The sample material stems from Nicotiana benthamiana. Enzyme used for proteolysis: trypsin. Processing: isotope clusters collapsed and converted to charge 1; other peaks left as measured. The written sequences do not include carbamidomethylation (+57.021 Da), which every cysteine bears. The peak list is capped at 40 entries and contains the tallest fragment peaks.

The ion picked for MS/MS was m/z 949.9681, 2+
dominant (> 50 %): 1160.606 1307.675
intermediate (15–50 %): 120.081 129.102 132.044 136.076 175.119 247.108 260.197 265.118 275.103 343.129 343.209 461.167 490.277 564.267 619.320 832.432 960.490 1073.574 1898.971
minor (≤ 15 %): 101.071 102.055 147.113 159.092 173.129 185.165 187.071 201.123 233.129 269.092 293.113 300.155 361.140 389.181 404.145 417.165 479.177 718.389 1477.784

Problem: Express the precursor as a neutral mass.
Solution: Taking the proton mass 1.00728 off the m/z and then multiplying by 2 gives 1897.922 Da.

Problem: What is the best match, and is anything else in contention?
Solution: EYEGIFSLQNVEFPAR, probability 0.99

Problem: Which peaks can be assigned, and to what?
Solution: y_11 (1307.675) | y_10 (1160.606) | y_3 (343.209) | y_8 (960.490) | y_7 (832.432) | Y immonium (136.076) | b_2-18 (275.103) | y_4 (490.277) | y_9 (1073.574) | b_4-18 (461.167) | y_5 (619.320) | F immonium (120.081) | a_2 (265.118) | y_1 (175.119) | internal EG (187.071) | internal SL (201.123) | a_1 (102.055) | b_2 (293.113) | y_13 (1477.784) | b_4 (479.177) | internal SL-28 (173.129) | Q immonium (101.071) | b_3-18 (404.145) | y_6 (718.389) | internal EGI (300.155)

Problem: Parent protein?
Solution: Acetyl-CoA carboxylase 1-like isoform X1 (LOC104245666, A0A1U7Y923, Nicotiana sylvestris), residues 898 to 913; number of other genes with the same peptide: 1.

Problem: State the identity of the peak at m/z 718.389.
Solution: For m/z 718.389, the assignment is y_6: the last 6 residues (VEFPAR), charge 1+.

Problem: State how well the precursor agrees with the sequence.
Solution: The computed m/z is 949.9678; the error is therefore +0.3 ppm.